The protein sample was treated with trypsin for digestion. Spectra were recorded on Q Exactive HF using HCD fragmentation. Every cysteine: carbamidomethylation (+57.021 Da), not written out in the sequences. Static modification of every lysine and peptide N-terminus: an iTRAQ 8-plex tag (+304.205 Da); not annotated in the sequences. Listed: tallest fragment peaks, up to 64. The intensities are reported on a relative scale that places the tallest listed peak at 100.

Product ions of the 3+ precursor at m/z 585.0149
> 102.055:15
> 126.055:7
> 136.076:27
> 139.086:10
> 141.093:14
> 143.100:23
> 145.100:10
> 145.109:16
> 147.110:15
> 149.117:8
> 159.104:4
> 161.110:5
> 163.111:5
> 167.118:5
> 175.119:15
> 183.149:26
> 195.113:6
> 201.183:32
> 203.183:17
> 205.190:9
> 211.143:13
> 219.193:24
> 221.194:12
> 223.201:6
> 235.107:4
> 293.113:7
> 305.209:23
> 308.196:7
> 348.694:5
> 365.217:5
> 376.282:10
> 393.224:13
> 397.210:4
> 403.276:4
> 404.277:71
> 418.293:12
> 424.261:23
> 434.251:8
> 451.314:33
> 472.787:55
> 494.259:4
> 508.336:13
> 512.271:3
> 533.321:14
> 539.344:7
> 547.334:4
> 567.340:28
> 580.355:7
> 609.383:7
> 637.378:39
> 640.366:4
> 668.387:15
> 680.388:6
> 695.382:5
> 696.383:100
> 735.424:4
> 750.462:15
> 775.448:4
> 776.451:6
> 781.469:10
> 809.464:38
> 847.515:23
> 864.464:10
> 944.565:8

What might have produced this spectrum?
VYELPPLGEK, confident, 99%

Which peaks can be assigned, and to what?
102.055 immonium E, 136.076 immonium Y, 167.118 internal PP-CO, 183.149 internal LP-CO, 195.113 internal PP, 211.143 internal LP, 293.113 internal YE, 305.209 whole tag, 308.196 internal LPP, 365.217 internal PPLG, 376.282 a1, 404.277 b1, 424.261 y5 2+, 451.314 y1, 472.787 y6 2+, 494.259 internal PPLGE, 539.344 a2, 567.340 b2, 580.355 y2, 637.378 y3, 668.387 a3, 696.383 b3, 750.462 y4, 781.469 a4, 809.464 b4, 847.515 y5, 944.565 y6

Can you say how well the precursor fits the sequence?
The calculated value is m/z 585.0167, and the resulting error is -3.1 ppm.

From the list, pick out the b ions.
b1, b2, b3 and b4.

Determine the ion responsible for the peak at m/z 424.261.
The peak at m/z 424.261 is assigned to y5 2+, which represents the last 5 residues (PLGEK), charge 2+.